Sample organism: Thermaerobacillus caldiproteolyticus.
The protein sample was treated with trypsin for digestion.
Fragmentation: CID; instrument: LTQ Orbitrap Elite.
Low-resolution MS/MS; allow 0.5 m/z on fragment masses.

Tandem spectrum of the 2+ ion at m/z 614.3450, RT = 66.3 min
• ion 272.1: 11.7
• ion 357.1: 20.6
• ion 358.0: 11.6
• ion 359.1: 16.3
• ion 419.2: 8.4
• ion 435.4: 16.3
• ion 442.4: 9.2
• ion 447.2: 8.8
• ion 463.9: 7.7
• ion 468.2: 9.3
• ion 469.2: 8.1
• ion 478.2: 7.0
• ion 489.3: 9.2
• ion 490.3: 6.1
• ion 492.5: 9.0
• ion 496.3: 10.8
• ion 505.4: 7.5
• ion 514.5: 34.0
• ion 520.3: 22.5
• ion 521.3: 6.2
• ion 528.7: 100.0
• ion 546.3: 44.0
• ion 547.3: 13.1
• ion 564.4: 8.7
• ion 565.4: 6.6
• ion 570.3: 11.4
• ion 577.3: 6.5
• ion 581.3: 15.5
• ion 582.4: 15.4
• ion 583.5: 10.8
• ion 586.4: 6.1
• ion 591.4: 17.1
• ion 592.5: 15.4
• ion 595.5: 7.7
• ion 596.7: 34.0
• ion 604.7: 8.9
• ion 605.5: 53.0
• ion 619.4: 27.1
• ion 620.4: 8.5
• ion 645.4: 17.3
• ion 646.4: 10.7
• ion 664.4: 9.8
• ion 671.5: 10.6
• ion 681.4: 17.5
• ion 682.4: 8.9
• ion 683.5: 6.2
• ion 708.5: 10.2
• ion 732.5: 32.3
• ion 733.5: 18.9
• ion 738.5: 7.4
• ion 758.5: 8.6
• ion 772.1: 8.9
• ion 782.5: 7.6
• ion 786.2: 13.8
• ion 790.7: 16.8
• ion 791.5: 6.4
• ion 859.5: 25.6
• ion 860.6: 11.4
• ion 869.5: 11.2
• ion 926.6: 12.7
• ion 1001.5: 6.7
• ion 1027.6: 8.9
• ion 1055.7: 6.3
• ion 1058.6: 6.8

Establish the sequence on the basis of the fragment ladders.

The precursor is at m/z 614.3450, its charge is 2+, and its neutral mass is 1226.675 Da.

The y-ion series, read from the C-terminus, with a start of 19.018 (water plus a proton):
y2 272.1: +253.1 = a gap, perhaps P + R
y3 419.2: +147.1 = F
y4 520.3: +101.1 = T
y5 619.4: +99.1 = V
y6 732.5: +113.1 = L/I
y7 869.5: +137.0 = H
y8 926.6: +57.1 = G
y9 1027.6: +101.0 = T
Whole peptide (MH+) minus the last y ion: 200.1 = a gap, perhaps A + E, or L/I + S, or T + V

b series, read from the N-terminus, beginning at a proton (1.007):
b ion 359.1: +358.1 = a gap that this step does not resolve
b ion 496.3: +137.2 = H
b ion 708.5: +212.2 = a gap, perhaps D + P, or L/I + V

Result: [200.1]TGHLVTF[253.1], incomplete where a mass is shown. Each L may be isoleucine.

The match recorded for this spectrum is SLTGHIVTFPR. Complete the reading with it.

200.1 Da is SL, whose residues add up to 200.116.
253.1 Da is PR, whose residues add up to 253.154.
Whole peptide: calculated 1226.677 Da, measured 1226.675.

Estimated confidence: firm
Explained peaks: 272.1 y(2); 419.2 y(3); 520.3 y(4); 619.4 y(5); 732.5 y(6); 869.5 y(7); 435.4 y(7) 2+; 926.6 y(8); 463.9 y(8) 2+; 1027.6 y(9); 514.5 y(9) 2+; 359.1 b(4); 496.3 b(5); 708.5 b(7); 505.4 y(9)-H2O 2+; 478.2 b(5)-H2O; 591.4 b(6)-H2O; 581.3 a(6); 605.5 parent-H2O 2+; 521.3 y(4) iso1; 620.4 y(5) iso1; 733.5 y(6) iso1